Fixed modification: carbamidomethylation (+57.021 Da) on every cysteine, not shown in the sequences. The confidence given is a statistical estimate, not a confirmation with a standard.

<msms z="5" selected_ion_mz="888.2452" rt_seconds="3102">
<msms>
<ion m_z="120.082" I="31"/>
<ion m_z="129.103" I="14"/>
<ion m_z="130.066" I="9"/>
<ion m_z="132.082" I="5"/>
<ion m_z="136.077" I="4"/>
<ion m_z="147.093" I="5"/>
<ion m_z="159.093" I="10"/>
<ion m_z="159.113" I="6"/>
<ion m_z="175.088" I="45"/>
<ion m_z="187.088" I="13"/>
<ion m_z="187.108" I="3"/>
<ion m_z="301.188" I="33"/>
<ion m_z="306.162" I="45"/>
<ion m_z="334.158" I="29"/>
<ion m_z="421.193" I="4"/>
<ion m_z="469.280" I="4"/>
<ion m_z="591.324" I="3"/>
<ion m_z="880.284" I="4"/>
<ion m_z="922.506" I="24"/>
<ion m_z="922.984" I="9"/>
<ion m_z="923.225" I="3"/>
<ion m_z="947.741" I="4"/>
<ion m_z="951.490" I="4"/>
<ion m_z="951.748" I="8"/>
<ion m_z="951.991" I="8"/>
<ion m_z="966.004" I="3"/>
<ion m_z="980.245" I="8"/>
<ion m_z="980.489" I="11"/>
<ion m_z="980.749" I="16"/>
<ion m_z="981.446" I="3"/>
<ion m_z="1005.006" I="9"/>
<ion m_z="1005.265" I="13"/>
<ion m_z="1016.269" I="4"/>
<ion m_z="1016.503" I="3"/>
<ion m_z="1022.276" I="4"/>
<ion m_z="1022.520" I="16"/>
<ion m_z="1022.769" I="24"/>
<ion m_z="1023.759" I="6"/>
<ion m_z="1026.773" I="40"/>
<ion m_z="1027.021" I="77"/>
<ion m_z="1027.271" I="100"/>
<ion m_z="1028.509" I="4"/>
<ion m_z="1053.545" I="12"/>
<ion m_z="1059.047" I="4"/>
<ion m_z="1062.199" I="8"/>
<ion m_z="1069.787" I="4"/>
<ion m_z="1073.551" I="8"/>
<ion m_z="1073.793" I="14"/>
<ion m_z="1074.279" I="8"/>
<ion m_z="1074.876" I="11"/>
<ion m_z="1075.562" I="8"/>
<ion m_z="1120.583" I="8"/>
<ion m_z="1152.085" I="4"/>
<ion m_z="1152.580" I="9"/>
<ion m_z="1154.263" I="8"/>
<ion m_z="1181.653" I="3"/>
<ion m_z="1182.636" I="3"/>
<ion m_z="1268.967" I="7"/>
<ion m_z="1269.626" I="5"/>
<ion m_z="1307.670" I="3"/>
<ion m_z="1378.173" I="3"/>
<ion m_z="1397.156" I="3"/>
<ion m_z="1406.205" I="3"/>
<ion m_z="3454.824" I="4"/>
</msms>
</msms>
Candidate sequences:
* FWSVDDTQVHTEYSSLRSIVVANYEESIKMPINEPAPGK 60%
Interpreted peaks: [(120.082, "Imm-F"), (129.103, "y1-H2O+"), (136.077, "Imm-Y"), (159.093, "Imm-W"), (187.108, "y2-NH3+"), (301.188, "y3+"), (306.162, "a2+"), (334.158, "b2+"), (421.193, "b3+"), (469.280, "y5+"), (591.324, "y11++"), (922.506, "y9+"), (1053.545, "y10+"), (1074.876, "y29+++"), (1120.583, "y30+++"), (1181.653, "y11+")]

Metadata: The sample derives from Homo sapiens. The enzyme used for digestion was trypsin. Fragmentation technique: HCD.